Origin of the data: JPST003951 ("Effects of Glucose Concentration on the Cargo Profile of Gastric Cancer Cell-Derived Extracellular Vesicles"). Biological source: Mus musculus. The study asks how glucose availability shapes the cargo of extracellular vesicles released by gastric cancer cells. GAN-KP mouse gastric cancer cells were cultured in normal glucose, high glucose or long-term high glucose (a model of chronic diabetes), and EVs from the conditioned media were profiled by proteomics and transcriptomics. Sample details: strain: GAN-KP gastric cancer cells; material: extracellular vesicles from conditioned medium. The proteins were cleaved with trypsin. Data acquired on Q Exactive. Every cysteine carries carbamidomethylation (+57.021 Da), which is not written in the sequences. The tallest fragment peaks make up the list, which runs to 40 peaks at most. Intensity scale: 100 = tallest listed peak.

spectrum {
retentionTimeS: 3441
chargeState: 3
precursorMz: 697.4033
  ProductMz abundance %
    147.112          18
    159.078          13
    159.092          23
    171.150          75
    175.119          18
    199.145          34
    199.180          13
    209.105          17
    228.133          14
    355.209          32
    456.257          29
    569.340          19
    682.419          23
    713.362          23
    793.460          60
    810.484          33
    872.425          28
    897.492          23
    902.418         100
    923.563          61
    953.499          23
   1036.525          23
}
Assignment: VVVKAPDEDTLIQLLTHAK
Posterior probability: 0.99
PTMs: none | Molecular formula: C94H160N24O29 | Monoisotopic mass: 2089.1783 Da | Precursor error: +4.7 ppm | Explained intensity: 64% | From protein: Peptidyl-tRNA hydrolase 2, mitochondrial (Ptrh2, Q8R2Y8) | Residues: 118-136 | Observed mass: 2089.188 Da | Order taken from the database: V3-D9, T10-L11, H17-A18
Matched peaks: 147.112 is y1, 355.209 is y3, 456.257 is y4, 569.340 is y5, 682.419 is y6, 810.484 is y7, 923.563 is y8, 199.145 is b2, 953.499 is b9, 793.460 is y7-NH3, 1036.525 is b10-H2O, 171.150 is a2, 209.105 is int HA